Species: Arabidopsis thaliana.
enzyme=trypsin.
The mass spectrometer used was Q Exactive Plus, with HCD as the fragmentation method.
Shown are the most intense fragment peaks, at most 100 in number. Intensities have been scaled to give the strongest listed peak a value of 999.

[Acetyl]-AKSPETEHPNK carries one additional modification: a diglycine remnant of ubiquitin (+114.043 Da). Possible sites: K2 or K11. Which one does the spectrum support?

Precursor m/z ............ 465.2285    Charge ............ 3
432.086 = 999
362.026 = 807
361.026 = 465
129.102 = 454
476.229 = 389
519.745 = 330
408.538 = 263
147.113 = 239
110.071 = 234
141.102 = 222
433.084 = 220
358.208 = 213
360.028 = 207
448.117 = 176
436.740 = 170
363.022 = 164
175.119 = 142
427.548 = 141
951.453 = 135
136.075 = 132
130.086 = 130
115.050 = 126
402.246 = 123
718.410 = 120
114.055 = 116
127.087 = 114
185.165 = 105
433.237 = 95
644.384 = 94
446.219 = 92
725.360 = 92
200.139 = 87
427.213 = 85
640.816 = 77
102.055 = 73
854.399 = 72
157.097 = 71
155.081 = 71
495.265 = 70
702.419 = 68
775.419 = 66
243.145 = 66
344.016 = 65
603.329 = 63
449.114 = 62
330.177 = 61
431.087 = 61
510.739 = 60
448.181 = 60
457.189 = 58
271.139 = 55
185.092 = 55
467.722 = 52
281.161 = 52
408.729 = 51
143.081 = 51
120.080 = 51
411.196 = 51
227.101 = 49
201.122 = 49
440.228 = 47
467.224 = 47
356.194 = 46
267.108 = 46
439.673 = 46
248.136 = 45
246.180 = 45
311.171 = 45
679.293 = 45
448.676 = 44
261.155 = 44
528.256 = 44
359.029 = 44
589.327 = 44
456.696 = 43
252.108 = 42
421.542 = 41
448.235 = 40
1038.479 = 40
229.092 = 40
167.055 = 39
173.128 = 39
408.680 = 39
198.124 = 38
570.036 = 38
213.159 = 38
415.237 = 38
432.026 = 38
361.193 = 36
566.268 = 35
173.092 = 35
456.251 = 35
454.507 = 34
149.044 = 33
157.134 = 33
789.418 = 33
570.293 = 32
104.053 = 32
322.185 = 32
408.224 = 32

A fit to y1 at 147.113, y8^2 at 476.229 and y9^2 at 519.745 is obtained with K2 and not with K11. The modification resides on K2; written in full, [Acetyl]-AK[GG]SPETEHPNK.

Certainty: 0.99
Peak labels:
mz,ion
147.113,y1 +K
261.155,y2 +N
358.208,y3 +P
495.265,y4 +H
248.136,y4^2
725.360,y6 +TE
854.399,y7 +E
951.453,y8 +P
476.229,y8^2
1038.479,y9 +S
519.745,y9^2
640.816,y10^2 +K[GG]
427.548,y10^3
114.055,b1 +[Acetyl]-A
356.194,b2 +K[GG]
129.102,y1-H2O
130.086,y1-NH3
243.145,y2-H2O
467.224,y8-H2O^2
467.722,y8-NH3^2
510.739,y9-H2O^2
457.189,int PETE
102.055,E immonium
110.071,H immonium